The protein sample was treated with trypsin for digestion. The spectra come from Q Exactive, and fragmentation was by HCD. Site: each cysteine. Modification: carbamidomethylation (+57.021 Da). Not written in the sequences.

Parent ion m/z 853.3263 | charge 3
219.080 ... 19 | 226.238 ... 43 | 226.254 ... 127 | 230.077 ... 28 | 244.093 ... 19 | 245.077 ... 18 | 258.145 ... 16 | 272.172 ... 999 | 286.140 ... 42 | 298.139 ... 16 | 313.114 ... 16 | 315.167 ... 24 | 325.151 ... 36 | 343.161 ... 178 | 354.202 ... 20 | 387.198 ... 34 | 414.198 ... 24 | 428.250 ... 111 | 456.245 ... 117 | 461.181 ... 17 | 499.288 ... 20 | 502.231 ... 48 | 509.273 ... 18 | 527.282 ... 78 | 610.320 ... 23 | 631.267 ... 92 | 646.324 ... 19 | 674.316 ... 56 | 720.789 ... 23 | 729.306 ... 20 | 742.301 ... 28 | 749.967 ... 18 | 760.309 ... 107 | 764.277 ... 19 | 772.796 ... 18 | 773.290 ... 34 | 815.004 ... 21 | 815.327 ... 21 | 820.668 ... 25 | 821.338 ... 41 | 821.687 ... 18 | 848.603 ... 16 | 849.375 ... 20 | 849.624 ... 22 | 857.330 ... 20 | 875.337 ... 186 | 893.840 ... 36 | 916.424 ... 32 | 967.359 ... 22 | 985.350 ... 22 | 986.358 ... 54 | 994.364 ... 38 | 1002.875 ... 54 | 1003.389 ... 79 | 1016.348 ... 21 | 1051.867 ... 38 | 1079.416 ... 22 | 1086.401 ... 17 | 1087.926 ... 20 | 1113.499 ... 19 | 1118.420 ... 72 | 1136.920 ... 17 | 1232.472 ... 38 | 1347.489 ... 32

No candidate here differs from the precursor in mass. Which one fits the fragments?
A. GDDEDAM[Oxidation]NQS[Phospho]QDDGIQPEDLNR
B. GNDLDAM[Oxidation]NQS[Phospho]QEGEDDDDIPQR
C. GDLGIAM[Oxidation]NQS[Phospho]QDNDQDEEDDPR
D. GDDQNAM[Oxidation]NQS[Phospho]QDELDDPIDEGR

C: GDLGIAM[Oxidation]NQS[Phospho]QDNDQDEEDDPR. The b and y ion matches total 1 for A, 0 for B, 19 for C and 0 for D.

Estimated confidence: high, 99%
Peak assignments: 219.080 (int(AM[Oxidation])), 230.077 (int(DN)), 244.093 (int(QD)), 245.077 (int(DE)), 258.145 (a3), 272.172 (y2), 286.140 (b3), 315.167 (a4), 325.151 (b4-H2O), 343.161 (b4), 387.198 (y3), 428.250 (a5), 456.245 (b5), 461.181 (int(AM[Oxidation]NQ)), 499.288 (a6), 502.231 (y4), 509.273 (b6-H2O), 527.282 (b6), 610.320 (b7-CH4SO), 631.267 (y5), 646.324 (a7), 674.316 (b7), 742.301 (y6-H2O), 760.309 (y6), 772.796 (y13-H3PO4^2), 820.668 (precursor-H3PO4^3), 857.330 (y7-H2O), 875.337 (y7), 893.840 (y15-H3PO4^2), 916.424 (b9), 967.359 (y16-H3PO4^2), 1002.875 (y17-H3PO4^2), 1003.389 (y8), 1016.348 (y16^2), 1051.867 (y17^2), 1087.926 (y19-H3PO4^2), 1113.499 (b11-H3PO4), 1118.420 (y9), 1136.920 (y19^2), 1232.472 (y10), 1347.489 (y11)